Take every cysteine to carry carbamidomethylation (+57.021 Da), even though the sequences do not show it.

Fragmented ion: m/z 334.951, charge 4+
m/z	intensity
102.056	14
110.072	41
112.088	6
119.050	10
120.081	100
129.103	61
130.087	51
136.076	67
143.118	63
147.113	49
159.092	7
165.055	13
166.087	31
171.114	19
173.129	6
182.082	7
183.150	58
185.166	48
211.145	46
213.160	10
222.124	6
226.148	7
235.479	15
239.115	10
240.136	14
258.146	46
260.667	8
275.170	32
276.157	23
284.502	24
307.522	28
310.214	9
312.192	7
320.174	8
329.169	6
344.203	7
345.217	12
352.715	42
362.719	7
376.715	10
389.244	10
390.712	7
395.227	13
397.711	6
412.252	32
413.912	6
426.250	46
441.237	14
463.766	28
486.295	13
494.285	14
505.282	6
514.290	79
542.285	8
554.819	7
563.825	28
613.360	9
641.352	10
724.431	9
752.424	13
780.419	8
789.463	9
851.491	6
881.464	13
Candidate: PLVTHRFPLEK, confident, 99%
Mods: none; Calculated monoisotopic mass: 1335.7663 Da; Matched intensity: 66%; Backbone bonds with an ion: 10 of 10; Protein match: Sorbitol dehydrogenase (SORD, Q00796); Measured neutral mass: 1335.775 Da; Order taken from the database: none
Assigned peaks:
102.056 immonium E
110.072 immonium H
112.088 immonium R-NH3
120.081 immonium F
129.103 y1-H2O+
130.087 y1-NH3+
147.113 y1+
183.150 a2+
185.166 internal LV-CO
211.145 b2+
213.160 internal LV
235.479 b6+++
239.115 internal TH
258.146 y2-H2O+
276.157 y2+
284.502 b7+++
310.214 b3+
344.203 b6-NH3++
352.715 b6++
389.244 y3+
413.912 y10+++
426.250 b7++
441.237 internal HRF
463.766 y7++
486.295 y4+
494.285 internal VTHR
505.282 y8-H2O++
514.290 y8++
542.285 internal THRF
554.819 y9-H2O++
563.825 y9++
789.463 y6+
851.491 b7+

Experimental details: Sample origin: Homo sapiens. Conditions of this sample: method: Q Exactive, LC-MS/MS. The proteins underwent trypsin digestion. Acquired with HCD fragmentation.